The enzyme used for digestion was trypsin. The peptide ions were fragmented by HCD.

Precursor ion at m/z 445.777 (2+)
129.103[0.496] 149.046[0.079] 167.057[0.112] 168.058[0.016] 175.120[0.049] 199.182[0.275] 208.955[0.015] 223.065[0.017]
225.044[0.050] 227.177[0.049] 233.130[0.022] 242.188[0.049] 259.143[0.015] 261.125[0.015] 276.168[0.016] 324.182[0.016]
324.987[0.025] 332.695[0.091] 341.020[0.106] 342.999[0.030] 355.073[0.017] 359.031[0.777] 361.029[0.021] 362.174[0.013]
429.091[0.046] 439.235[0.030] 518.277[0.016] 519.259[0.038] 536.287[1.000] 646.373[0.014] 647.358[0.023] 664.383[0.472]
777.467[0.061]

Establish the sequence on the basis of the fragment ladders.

From precursor m/z 445.777 and charge 2+, the neutral mass comes to 889.539 Da.

Starting from water plus a proton (19.018), the y series reads from the C-terminus:
y1 175.120: +156.102 = R
y2 276.168: +101.048 = T
y3 439.235: +163.067 = Y
y4 536.287: +97.052 = P
y5 664.383: +128.096 = K
y6 777.467: +113.084 = L/I
Last y ion to MH+: 113.08 = L/I

The matched sequence, LIKPYTR, has a theoretical mass of 889.539 Da. The mass differences alone cannot distinguish L from I.

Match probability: 99%
Peak assignments: 175.12 (y1); 199.18 (a2); 227.18 (b2); 233.13 (int. PY-CO); 242.19 (int. IK); 259.14 (y2-NH3); 261.13 (int. PY); 276.17 (y2); 324.18 (y5-NH3 2+); 332.70 (y5 2+); 362.17 (int. PYT); 439.24 (y3); 518.28 (y4-H2O); 519.26 (y4-NH3); 536.29 (y4); 646.37 (y5-H2O); 647.36 (y5-NH3); 664.38 (y5); 777.47 (y6)